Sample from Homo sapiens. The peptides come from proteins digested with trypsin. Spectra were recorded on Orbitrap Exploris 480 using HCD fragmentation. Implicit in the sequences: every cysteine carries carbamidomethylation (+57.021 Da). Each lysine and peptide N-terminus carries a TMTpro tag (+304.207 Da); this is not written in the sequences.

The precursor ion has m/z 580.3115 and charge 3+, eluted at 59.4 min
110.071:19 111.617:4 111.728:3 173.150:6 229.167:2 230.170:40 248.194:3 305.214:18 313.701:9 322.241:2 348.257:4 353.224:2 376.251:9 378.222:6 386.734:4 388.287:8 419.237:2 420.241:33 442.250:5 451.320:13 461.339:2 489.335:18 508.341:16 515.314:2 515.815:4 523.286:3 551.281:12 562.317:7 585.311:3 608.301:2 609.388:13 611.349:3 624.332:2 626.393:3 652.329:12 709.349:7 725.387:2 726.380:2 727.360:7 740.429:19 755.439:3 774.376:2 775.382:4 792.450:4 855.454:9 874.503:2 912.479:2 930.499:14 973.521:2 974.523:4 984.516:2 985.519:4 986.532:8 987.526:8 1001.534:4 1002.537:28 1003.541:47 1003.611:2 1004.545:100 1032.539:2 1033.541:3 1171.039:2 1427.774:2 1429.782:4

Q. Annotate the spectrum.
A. y1 +K at 451.320 | y2 +C at 611.349 | y3 +N at 725.387 | b1 +A at 376.251 | b2 +I at 489.335 | b3 +H at 626.393 | b3(2+) at 313.701 | b4 +E at 755.439 | b4(2+) at 378.222 | b5(2+) +Q at 442.250 | a1 at 348.257 | a2 at 461.339 | imm. H at 110.071 | intact tag at 305.214

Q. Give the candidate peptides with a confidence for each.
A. AIHEQMNCK [confident, 99%]

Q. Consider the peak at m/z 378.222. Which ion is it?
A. The m/z 378.222 peak is b4(2+), meaning the first 4 residues (AIHE), charge 2+.

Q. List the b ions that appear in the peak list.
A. b1, b2, b3, b4 and b5.

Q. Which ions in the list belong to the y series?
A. y1, y2 and y3.

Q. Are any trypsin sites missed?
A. None present.